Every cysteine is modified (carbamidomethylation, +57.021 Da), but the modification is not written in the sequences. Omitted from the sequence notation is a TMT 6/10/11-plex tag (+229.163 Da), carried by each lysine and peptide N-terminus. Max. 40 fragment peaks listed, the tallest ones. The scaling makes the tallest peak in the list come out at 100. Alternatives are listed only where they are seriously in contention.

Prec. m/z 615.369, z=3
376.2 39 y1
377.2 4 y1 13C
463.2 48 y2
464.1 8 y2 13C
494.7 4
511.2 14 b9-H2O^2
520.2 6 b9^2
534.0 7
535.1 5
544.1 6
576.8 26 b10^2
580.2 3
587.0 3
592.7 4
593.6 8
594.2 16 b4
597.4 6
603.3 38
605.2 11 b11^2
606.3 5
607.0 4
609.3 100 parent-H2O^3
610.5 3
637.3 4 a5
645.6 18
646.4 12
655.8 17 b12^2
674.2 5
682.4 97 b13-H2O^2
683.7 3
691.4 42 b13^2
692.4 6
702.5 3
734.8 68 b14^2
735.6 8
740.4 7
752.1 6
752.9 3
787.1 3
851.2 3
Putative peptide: APVPASTSVLGTASK (prob. 99%)
Monoisotopic mass: 1843.0821 Da
Bond coverage: 7 of 14
Protein's organism: Mus musculus
Measured neutral mass: 1843.085 Da

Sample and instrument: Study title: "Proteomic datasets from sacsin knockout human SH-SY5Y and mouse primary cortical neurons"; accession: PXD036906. Derived from Mus musculus. Proteolysis was carried out with trypsin. Fragmentation type: CID. The fragment scans are low resolution (about ±0.5 m/z).